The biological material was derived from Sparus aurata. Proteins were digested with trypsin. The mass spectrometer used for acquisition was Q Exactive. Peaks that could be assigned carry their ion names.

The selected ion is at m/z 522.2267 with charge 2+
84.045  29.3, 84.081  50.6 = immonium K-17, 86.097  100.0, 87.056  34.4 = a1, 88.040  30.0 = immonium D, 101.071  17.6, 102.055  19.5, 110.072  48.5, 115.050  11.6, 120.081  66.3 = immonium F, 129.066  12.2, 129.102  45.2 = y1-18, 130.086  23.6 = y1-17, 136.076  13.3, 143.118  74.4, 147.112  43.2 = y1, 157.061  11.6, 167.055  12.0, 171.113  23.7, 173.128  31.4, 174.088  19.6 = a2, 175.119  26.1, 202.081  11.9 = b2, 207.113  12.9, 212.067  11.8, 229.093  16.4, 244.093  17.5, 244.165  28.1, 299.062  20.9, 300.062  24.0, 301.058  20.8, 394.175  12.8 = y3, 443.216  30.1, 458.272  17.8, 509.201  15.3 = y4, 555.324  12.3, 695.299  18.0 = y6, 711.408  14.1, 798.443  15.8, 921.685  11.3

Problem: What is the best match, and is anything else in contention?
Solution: NSFSVDC[Carbamidomethyl]SK (0.99)

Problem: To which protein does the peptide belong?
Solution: Filamin A (flna, A0A671TIY6), residues 2527 to 2535.